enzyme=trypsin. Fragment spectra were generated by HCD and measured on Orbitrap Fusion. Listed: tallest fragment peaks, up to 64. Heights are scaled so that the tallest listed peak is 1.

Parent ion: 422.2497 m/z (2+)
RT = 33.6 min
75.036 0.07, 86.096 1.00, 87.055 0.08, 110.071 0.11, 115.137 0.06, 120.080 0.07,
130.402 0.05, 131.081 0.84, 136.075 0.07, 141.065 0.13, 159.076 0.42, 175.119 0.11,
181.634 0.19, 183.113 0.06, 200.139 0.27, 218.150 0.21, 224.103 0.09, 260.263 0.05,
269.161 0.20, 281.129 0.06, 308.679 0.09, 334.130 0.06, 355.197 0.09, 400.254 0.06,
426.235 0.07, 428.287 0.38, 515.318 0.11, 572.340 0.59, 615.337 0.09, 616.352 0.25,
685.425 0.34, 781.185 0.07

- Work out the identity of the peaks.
    86.096 immonium L/I
  131.081 a2
  141.065 b2-H2O
  159.076 b2
  200.139 y2-H2O
  218.150 y2
  355.197 internal LGSP
  428.287 y4
  515.318 y5
  572.340 y6
  685.425 y7

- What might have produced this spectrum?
  SALGSPLAK
P(correct): 0.99

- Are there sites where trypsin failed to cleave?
  Missed sites: 0.

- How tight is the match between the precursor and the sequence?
  By calculation the m/z is 422.2504, which means an error of -1.6 ppm.

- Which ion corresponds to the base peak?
  The ion immonium L/I accounts for m/z 86.096: the immonium ion of leucine or isoleucine.

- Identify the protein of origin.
  NifU-like protein 4, mitochondrial (NIFU4, Q9LIG6), residues 114 to 122 (other genes whose proteins hold it: 3).